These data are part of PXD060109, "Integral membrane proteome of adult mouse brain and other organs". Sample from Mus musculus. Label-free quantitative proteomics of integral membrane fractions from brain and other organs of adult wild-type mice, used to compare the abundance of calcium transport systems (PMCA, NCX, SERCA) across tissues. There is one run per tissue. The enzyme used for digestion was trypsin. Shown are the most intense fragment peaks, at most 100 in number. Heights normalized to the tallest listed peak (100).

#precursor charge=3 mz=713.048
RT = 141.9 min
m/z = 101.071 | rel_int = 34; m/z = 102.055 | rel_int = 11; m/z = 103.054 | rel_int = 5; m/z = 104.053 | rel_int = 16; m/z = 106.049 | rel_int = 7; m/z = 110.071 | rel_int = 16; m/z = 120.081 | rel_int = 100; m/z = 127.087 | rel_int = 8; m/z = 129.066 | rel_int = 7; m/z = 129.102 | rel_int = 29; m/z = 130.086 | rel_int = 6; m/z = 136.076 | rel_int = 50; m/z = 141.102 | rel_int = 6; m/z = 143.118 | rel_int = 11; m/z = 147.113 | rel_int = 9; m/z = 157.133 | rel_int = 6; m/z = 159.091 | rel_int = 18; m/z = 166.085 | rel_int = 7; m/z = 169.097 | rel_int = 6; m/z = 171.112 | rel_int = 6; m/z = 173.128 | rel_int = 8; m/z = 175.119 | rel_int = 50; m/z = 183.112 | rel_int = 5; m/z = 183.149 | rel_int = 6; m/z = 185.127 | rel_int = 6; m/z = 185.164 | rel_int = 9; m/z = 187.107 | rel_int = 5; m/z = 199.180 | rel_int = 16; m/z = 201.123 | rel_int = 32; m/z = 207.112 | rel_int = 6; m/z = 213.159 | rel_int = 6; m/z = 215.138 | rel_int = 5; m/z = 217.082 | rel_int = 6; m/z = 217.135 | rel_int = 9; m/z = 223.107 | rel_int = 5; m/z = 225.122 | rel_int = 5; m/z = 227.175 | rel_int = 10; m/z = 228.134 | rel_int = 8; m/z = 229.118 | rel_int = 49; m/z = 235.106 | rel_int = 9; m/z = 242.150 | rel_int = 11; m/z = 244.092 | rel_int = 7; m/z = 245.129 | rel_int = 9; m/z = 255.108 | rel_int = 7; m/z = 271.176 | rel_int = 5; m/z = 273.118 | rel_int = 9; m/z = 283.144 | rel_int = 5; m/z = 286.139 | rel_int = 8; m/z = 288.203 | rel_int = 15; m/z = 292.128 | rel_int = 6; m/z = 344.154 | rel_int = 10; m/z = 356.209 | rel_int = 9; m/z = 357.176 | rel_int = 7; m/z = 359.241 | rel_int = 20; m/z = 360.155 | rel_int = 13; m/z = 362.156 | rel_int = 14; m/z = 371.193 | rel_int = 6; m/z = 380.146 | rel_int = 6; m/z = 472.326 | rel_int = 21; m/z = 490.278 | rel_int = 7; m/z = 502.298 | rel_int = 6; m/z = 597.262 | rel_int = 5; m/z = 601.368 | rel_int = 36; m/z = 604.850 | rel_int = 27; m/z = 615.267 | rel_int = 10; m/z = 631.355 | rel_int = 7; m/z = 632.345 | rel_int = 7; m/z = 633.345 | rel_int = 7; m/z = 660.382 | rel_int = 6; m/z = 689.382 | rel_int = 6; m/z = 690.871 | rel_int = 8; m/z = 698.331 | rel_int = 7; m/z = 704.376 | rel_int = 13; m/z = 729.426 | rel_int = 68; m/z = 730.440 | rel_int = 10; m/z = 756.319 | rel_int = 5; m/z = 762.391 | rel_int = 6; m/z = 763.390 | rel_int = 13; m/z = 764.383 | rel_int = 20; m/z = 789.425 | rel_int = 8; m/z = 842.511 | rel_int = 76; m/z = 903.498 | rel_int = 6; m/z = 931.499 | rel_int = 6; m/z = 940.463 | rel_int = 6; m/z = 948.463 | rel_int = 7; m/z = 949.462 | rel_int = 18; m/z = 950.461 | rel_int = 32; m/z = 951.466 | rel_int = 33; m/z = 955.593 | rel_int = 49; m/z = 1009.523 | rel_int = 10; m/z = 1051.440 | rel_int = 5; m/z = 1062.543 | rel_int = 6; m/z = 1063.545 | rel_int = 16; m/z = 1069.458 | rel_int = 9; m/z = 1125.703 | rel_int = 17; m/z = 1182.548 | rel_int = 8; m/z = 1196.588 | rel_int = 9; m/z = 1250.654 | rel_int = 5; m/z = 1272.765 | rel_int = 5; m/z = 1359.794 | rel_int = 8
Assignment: GSQAGDVYSFGIILQEIALR (99%)
Formula: C96H153N25O30; Matched intensity: 53%; Observed mass: 2136.122 Da; Stretches of unproven order: G1-Q3, G5-V7
Interpreted peaks: 101.071 (imm Q), 102.055 (imm E), 120.081 (imm F), 129.066 (int(AG)), 136.076 (imm Y), 143.118 (int(GI-CO)), 157.133 (int(IA-CO)), 171.112 (int(GI)), 175.119 (y1), 185.127 (int(IA)), 199.180 (int(II-CO)), 207.112 (int(SF-CO)), 227.175 (int(II)), 235.106 (int(SF)), 242.150 (int(LQ)), 244.092 (int(AGD)), 245.129 (a3), 255.108 (b3-H2O), 271.176 (y2-NH3), 273.118 (b3), 288.203 (y2), 292.128 (int(SFG)), 344.154 (b4), 356.209 (y6-H2O++), 359.241 (y3), 371.193 (int(LQE)), 472.326 (y4), 597.262 (b7-H2O), 601.368 (y5), 615.267 (b7), 729.426 (y6), 842.511 (y7), 955.593 (y8), 1051.440 (b11-H2O), 1069.458 (b11), 1125.703 (y10), 1182.548 (b12), 1272.765 (y11), 1359.794 (y12)